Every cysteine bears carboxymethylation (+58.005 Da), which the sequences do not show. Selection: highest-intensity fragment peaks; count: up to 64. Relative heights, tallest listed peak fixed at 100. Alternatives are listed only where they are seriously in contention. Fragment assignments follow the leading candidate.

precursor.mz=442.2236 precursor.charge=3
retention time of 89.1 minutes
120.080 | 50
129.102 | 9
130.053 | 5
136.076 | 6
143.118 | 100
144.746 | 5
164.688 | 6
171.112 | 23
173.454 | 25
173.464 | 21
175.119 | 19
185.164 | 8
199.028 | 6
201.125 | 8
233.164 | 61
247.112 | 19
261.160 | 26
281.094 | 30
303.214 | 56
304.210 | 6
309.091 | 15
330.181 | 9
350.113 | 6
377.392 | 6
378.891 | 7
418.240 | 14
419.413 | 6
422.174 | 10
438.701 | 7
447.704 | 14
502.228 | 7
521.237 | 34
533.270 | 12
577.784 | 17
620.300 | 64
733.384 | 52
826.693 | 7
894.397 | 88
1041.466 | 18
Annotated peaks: [(120.08, "imm. F"), (143.12, "a2"), (171.11, "b2"), (175.12, "y1"), (201.13, "LS internal"), (233.16, "LF-28 internal"), (261.16, "LF internal"), (281.09, "FC-28 internal"), (303.21, "y2"), (309.09, "FC internal"), (418.24, "y3"), (422.17, "LFC internal"), (438.70, "y7-18^2+"), (447.70, "y7^2+"), (521.24, "y8^2+"), (533.27, "y4"), (577.78, "y9^2+"), (620.30, "y5"), (733.38, "y6"), (894.40, "y7"), (1041.47, "y8")]
Candidates, best first:
1. AVLFCLSDDKR 99%
Modifications: only the fixed ones | Calculated monoisotopic mass: 1323.6493 Da | Mass error: -0.2 ppm | Matched intensity: 81% | Bond coverage: 9 of 10 | From protein: Cofilin-2 (Cfl2, P45591) | Location: 35-45 | Measured neutral mass: 1323.649 Da | Order not fixed by the main ion series: A1-V2

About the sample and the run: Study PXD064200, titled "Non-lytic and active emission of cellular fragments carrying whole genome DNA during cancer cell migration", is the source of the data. Source species: Mus musculus. Proteolysis: trypsin. Spectra from Orbitrap Fusion.